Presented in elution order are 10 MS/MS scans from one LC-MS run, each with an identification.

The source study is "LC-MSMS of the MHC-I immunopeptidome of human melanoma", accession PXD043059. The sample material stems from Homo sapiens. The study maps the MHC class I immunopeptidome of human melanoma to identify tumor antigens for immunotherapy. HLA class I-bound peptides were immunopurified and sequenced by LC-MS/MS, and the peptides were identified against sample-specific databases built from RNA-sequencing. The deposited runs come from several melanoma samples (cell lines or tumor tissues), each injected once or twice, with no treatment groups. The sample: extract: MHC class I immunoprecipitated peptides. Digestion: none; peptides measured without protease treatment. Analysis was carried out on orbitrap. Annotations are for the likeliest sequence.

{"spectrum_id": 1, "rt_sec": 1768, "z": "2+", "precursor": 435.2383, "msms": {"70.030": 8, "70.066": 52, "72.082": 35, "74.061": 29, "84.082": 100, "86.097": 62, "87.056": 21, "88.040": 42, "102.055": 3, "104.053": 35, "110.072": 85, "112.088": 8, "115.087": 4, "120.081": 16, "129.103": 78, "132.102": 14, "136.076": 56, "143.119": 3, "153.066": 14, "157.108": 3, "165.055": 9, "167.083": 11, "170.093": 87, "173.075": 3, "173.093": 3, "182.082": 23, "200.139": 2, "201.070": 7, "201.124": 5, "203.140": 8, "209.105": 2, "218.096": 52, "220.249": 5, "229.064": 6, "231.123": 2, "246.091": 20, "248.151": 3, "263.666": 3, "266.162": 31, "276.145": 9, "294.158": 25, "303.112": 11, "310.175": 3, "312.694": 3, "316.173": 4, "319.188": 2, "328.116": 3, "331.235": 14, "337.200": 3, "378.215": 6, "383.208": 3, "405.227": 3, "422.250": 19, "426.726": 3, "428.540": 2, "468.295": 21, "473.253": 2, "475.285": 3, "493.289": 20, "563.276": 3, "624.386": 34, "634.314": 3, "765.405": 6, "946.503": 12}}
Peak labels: y1 +L (132.102) | y2 +A (203.140) | y3 +K (331.235) | y4 +H (468.295) | y6 +GV (624.386) | y6^2 (312.694) | y7^2 +M (378.215) | b2 +NM (246.091) | b3 +G (303.112) | b2-17 (229.064) | a1 (87.056) | a2 (218.096) | precursor-17^2 (426.726) | int GVH (294.158) | int HKA (337.200) | int GVHK (422.250) | imm V (72.082) | imm K-17 (84.082) | imm L/I (86.097) | imm M (104.053) | imm H (110.072)
Peptide call: NMGVHKAL
Confidence in the match: very strong, 99%
Runners-up: n/a
Modified residues: none

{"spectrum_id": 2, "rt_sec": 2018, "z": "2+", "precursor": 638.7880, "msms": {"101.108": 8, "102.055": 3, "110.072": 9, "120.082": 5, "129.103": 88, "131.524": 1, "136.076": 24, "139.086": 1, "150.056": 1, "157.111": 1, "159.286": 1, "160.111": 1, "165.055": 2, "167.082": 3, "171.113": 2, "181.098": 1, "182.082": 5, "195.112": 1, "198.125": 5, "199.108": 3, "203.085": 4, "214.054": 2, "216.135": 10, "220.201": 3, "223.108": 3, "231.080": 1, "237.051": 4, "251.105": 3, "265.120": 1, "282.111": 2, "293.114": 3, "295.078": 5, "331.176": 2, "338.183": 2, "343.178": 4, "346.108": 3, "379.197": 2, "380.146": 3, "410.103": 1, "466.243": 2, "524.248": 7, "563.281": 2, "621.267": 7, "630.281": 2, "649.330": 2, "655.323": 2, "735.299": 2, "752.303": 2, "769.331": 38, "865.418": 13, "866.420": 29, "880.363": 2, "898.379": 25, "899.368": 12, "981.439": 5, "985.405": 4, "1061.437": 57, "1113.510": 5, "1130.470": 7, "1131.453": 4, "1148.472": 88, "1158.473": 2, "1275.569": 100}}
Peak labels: y1 +Y (182.082) | y4 +GRE (524.248) | y6 +MN (769.331) | y7 +E (898.379) | y8 +Y (1061.437) | y9 +S (1148.472) | b2 +KS (216.135) | b3 +Y (379.197) | y2-18 (293.114) | y6-17 (752.303) | y7-18 (880.363) | y9-18 (1130.470) | y9-17 (1131.453) | b2-18 (198.125) | b2-17 (199.108) | b5-18 (621.267) | a1 (101.108) | precursor-17^2 (630.281) | int SY-28 (223.108) | int SY (251.105) | int SYE (380.146) | imm E (102.055) | imm Y (136.076)
Peptide call: KSYEMNGREY
Confidence in the match: very strong, 99%
Runners-up: n/a
Modified residues: none

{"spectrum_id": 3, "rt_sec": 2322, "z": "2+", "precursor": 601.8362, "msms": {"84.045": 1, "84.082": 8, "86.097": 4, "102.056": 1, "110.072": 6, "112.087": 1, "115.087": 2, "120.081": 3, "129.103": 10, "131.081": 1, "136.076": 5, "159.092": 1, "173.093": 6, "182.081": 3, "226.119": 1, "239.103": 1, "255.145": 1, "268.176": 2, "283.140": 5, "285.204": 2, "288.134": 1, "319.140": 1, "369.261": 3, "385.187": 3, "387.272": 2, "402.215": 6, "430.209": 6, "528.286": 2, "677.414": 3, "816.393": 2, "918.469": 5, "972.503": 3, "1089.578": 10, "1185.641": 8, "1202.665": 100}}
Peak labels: y3 +RVL (387.272) | y7 (918.469) | b2 +KR (285.204) | b7 (972.503) | y3-18 (369.261) | b2-17 (268.176) | precursor (1202.665) | imm E-18 (84.045) | imm K-17 (84.082) | imm L/I (86.097) | imm E (102.056) | imm R-17 (112.087) | imm W (159.092)
Peptide call: KRWESERVL
Confidence in the match: strong, 90%
Runners-up: n/a
Modified residues: none

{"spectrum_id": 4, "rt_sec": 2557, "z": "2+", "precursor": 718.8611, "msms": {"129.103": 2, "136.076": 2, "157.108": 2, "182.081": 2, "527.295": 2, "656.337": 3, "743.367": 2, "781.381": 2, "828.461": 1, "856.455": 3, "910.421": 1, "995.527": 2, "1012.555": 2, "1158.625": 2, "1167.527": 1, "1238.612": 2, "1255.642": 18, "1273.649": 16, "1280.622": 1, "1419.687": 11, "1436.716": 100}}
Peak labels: y1 +Y (182.081) | y6 (781.381) | y7 +E (910.421) | y9 +QE (1167.527) | y10 +L (1280.622) | b4 (527.295) | b5 +E (656.337) | b6 +S (743.367) | b7 +L (856.455) | b8 +R (1012.555) | b10 +QD (1255.642) | b8-17 (995.527) | b10-17 (1238.612) | a7 (828.461) | precursor (1436.716) | imm Y (136.076)
Peptide call: RLQEESLRQDY
Confidence in the match: very strong, 99%
Runners-up: n/a
Modified residues: none

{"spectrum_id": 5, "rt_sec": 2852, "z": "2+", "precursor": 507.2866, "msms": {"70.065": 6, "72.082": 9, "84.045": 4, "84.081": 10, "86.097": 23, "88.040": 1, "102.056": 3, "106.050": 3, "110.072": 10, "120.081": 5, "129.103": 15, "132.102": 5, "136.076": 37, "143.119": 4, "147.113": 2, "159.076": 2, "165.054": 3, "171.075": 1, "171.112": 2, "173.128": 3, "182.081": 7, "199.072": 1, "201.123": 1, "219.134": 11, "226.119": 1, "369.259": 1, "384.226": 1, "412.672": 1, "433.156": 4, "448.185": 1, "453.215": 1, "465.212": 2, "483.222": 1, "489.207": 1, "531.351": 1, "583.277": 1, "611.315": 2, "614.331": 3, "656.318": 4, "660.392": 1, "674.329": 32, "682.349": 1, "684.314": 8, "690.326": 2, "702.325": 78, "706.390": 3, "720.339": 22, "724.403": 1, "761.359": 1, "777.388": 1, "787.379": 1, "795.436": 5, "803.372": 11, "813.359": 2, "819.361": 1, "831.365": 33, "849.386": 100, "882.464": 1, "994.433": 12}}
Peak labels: y1 +L (132.102) | y2 +S (219.134) | y5 +KIA (531.351) | y6 +E (660.392) | b4 (483.222) | b5 +K (611.315) | b6 +I (724.403) | b7 +A (795.436) | b8 +S (882.464) | y2-18 (201.123) | b4-18 (465.212) | b6-18 (706.390) | a1 (84.045) | imm K-17 (84.081) | imm L/I (86.097) | imm E (102.056)
Peptide call: (pyro)-QNKEKIASL
Confidence in the match: strong, 90%
Runners-up: n/a
Modified residues: cyclisation to pyroglutamate on the N-terminus

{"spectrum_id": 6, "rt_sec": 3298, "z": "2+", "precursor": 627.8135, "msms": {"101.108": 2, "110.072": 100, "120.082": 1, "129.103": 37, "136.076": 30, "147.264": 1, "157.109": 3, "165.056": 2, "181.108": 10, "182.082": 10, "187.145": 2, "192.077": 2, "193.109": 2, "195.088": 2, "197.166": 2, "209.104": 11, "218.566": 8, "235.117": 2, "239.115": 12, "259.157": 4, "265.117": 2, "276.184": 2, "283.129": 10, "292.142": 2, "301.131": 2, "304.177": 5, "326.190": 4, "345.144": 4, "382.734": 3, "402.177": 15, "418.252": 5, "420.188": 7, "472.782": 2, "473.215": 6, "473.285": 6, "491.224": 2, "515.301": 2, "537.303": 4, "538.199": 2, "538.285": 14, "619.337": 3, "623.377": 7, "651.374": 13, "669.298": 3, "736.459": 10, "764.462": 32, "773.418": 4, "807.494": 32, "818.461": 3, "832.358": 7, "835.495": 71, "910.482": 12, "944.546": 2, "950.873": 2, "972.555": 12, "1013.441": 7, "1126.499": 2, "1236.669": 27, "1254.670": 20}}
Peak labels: y1 +Y (182.082) | y2 +Y (345.144) | y8 (1013.441) | y9 +L (1126.499) | b7 (773.418) | b8 +H (910.482) | a1 (101.108) | imm H (110.072) | imm Y (136.076)
Peptide call: KLGPYVDHYY
Confidence in the match: very strong, 98%
Runners-up: n/a
Modified residues: none
Likely also present: RFPHLLAHTY [z=2] - y2 (283.129) | b2 (304.177) | y3 (420.188) | y4 (491.224) | b5 (651.374) | b6 (764.462) | b7 (835.495) | b8 (972.555)

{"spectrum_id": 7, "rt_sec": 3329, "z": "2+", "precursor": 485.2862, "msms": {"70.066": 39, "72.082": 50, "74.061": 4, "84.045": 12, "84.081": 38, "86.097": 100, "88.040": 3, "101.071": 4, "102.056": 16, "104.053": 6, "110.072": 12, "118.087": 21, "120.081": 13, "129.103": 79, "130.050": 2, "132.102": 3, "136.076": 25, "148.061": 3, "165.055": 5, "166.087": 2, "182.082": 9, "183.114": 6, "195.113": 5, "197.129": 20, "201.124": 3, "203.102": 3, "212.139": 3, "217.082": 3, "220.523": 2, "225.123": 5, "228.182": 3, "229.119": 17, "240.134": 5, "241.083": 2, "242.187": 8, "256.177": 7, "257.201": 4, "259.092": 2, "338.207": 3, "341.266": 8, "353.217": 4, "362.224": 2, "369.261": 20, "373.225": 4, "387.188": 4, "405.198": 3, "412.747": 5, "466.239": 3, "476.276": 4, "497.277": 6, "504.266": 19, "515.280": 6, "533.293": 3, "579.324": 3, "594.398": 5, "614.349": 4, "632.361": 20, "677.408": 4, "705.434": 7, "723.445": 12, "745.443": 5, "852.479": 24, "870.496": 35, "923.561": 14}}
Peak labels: y1 +V (118.087) | y4 +KEE (504.266) | y5 +K (632.361) | y6 +L (745.443) | y6^2 (373.225) | b2 +(pyro)-QL (225.123) | b3 +L (338.207) | b5 +KK (594.398) | b6 +E (723.445) | b6^2 (362.224) | b7 +E (852.479) | y2-18 (229.119) | y5-18 (614.349) | b6-18 (705.434) | b6-18^2 (353.217) | a1 (84.045) | a2 (197.129) | precursor-18^2 (476.276) | int EE-18 (241.083) | int LK (242.187) | int EE (259.092) | int KEE (387.188) | int KKEE (515.280) | imm V (72.082) | imm K-17 (84.081) | imm L/I (86.097) | imm Q (101.071) | imm E (102.056)
Peptide call: (pyro)-QLLKKEEV
Confidence in the match: very strong, 99%
Runners-up: n/a
Modified residues: cyclisation to pyroglutamate on the N-terminus

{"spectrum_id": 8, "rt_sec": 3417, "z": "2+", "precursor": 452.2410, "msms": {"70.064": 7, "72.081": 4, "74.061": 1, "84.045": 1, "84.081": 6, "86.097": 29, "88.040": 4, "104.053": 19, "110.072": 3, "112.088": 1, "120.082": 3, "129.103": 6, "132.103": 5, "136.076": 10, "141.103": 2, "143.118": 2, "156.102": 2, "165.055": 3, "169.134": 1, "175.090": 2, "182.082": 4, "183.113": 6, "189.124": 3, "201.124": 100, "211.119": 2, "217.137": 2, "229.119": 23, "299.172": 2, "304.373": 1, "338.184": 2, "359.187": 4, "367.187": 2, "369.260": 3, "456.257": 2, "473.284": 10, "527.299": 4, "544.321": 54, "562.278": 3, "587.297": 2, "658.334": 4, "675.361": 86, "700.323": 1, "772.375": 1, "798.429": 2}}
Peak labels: y1 +L (132.103) | y2 +G (189.124) | y4 +RQ (473.284) | y5 +A (544.321) | y6 +M (675.361) | y6^2 (338.184) | b2 +DL (229.119) | b5 +MAR (587.297) | b7 +QG (772.375) | y3-18 (299.172) | y4-17 (456.257) | y5-17 (527.299) | y6-17 (658.334) | a1 (88.040) | a2 (201.124) | int MAR (359.187) | imm Q-17 (84.045) | imm L/I (86.097) | imm M (104.053) | imm R-17 (112.088)
Peptide call: DLMARQGL
Confidence in the match: very strong, 99%
Runners-up: n/a
Modified residues: none

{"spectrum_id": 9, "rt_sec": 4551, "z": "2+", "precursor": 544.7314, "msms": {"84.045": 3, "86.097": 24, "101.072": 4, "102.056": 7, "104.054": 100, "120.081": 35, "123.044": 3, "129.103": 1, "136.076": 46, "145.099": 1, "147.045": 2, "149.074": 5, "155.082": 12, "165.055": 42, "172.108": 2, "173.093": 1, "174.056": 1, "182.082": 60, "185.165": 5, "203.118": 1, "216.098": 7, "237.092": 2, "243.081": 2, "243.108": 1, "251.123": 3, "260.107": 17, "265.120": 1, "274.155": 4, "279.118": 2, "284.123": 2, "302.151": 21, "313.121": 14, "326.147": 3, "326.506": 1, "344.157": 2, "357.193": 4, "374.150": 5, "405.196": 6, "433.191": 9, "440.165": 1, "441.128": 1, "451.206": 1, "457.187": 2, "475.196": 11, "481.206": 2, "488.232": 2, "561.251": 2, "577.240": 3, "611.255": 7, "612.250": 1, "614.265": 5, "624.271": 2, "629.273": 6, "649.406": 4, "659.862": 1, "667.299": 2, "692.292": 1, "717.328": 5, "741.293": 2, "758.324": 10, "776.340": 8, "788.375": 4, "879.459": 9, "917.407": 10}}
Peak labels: y1 +Y (182.082) | y2 +M (313.121) | y5 +PGF (614.265) | b2 +MQ (260.107) | b3 +N (374.150) | b4 +T (475.196) | b6 +PG (629.273) | b7 +F (776.340) | b2-17 (243.081) | b4-18 (457.187) | b6-18 (611.255) | b6-17 (612.250) | b7-18 (758.324) | int PG (155.082) | int NT (216.098) | int QN (243.108) | int FM-28 (251.123) | int FM (279.118) | int PGF (302.151) | int QNT-18 (326.147) | int QNT (344.157) | int PGFM (433.191) | imm Q-17 (84.045) | imm Q (101.072) | imm M (104.054) | imm F (120.081) | imm Y (136.076)
Peptide call: MQNTPGFMY
Confidence in the match: very strong, 99%
Runners-up: n/a
Modified residues: none

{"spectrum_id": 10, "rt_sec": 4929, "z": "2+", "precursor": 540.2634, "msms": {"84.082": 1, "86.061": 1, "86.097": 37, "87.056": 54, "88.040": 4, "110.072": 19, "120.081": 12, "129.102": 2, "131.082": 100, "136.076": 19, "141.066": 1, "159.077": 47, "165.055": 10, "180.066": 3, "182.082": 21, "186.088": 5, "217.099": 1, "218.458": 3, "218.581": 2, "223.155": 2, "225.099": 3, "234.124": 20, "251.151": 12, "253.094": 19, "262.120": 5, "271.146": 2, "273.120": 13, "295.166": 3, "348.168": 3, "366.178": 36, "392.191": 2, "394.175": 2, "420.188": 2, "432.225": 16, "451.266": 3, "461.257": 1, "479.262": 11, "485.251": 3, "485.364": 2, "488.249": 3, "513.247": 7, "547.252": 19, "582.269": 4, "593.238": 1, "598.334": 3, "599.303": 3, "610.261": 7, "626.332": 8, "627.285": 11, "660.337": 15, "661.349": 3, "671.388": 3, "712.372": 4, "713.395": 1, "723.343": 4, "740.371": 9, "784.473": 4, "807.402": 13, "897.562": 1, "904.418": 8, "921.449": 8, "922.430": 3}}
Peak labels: y1 +Y (182.082) | y2 +L (295.166) | y3 +H (432.225) | y4 +D (547.252) | y5 +L (660.337) | y6 +F (807.402) | y7 +N (921.449) | b2 +SA (159.077) | b3 +N (273.120) | b4 +F (420.188) | y7-17 (904.418) | b2-18 (141.066) | a2 (131.082) | a4 (392.191) | int AN (186.088) | int HL-28 (223.155) | int DH-28 (225.099) | int NF-28 (234.124) | int HL (251.151) | int DH (253.094) | int NF (262.120) | int LDH (366.178) | int LDHL (479.262) | int FLDH (513.247) | imm L/I (86.097) | imm N (87.056) | imm D (88.040) | imm H (110.072) | imm F (120.081) | imm Y (136.076)
Peptide call: SANFLDHLY
Confidence in the match: very strong, 99%
Runners-up: n/a
Modified residues: none